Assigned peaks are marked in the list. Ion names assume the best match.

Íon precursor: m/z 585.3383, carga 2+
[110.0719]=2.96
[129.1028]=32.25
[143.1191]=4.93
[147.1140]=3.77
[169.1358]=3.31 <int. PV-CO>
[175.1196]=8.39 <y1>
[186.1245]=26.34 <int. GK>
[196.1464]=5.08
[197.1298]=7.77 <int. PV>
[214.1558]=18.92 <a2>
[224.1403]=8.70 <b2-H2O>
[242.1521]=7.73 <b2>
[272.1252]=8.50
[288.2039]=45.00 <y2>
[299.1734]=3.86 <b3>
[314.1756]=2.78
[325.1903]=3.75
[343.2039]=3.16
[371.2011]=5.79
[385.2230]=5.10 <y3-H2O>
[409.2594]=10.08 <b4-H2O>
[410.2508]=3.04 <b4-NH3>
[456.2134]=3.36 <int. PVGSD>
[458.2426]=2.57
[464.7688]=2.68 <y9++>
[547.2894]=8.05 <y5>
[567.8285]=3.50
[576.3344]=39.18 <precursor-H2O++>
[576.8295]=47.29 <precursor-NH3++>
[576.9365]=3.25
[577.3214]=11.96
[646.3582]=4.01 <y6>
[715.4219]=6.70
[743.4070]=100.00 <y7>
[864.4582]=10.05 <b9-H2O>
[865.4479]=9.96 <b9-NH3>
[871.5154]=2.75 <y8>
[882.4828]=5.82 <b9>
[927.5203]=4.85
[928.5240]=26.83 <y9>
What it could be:
  QLGKPVGSDLR (confidence 0.99)
Molecular formula: C50H88N16O16
Error: +4.8 ppm
Backbone bonds with an ion: 7 of 10
Precursor neutral mass: 1168.662 Da
Order not shown by the fragments: Q1-L2, G7-D9

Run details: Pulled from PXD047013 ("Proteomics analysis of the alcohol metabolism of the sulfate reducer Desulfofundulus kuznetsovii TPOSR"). The sample comes from Desulfofundulus sp. TPOSR. The sample: strain: TPOSR (DSM 110707); genome: GCF_011393055.1; material: cells; treatment: lactate (20 mM) as electron donor; time: mid-exponential phase. The protease used was trypsin. Measured on Orbitrap Exploris 480 (HCD).